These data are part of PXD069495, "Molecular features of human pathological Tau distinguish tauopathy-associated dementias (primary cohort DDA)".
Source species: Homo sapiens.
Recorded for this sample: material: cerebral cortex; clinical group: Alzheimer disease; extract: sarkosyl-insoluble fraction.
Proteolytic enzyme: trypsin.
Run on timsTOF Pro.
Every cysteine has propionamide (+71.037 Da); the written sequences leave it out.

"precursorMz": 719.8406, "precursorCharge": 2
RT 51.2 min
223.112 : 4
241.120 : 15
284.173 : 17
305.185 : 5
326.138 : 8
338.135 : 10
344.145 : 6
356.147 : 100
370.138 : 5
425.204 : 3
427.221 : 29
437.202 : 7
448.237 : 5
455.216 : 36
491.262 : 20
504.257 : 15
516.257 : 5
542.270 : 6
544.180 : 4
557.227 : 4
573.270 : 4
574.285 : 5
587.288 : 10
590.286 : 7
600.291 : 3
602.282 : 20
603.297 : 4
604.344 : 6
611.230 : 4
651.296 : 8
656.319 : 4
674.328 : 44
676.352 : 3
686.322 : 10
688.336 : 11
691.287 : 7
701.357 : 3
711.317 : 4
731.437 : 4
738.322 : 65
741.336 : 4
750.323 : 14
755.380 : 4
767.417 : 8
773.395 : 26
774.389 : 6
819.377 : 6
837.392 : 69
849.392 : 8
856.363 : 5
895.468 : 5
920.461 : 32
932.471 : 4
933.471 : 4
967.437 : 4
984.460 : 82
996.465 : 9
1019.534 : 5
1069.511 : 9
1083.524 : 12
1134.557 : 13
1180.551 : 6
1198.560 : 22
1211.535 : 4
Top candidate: EVDVFVS(+27.99)MGYHK
How sure: very weak
Neutral mass: 1437.667 Da
Ions assigned: {"284.173": "y2", "326.138": "b3-H2O", "344.145": "b3", "425.204": "y7++", "504.257": "y4", "590.286": "b5", "711.317": "precursor-NH3++", "750.323": "y6", "849.392": "y7", "996.465": "y8"}